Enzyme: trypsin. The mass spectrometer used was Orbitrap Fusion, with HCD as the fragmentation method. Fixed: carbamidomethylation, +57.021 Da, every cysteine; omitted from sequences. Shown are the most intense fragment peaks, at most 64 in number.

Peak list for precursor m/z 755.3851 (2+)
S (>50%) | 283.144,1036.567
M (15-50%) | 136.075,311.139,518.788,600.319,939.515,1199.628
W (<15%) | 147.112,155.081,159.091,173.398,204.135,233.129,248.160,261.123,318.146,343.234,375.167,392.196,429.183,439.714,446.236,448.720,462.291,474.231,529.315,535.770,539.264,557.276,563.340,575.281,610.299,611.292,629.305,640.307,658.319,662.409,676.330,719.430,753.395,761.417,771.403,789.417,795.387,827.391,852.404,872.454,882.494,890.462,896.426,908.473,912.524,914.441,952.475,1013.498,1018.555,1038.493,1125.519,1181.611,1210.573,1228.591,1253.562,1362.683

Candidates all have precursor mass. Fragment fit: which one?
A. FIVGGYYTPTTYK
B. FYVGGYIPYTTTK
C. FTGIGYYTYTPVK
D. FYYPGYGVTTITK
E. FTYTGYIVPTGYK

Choice D, FYYPGYGVTTITK. Per candidate, the matched b and y ions number 2 for A, 6 for B, 3 for C, 14 for D and 2 for E.

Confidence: 99%
Interpreted peaks:
m/z 1036.567: y10
m/z 283.144: a2
m/z 311.139: b2
m/z 518.788: y10 2+
m/z 136.075: Y immonium
m/z 939.515: y9
m/z 600.319: y11 2+
m/z 1199.628: y11
m/z 719.430: y7
m/z 882.494: y8
m/z 563.340: y5
m/z 343.234: y3-H2O
m/z 474.231: internal-PGYGV
m/z 1018.555: y10-H2O
m/z 318.146: internal-YPG
m/z 248.160: y2
m/z 155.081: internal-PG
m/z 575.281: internal-PGYGVT
m/z 662.409: y6
m/z 462.291: y4
m/z 1181.611: y11-H2O
m/z 233.129: internal-YP-CO
m/z 147.112: y1
m/z 261.123: internal-YP
m/z 375.167: internal-PGYG
m/z 1362.683: y12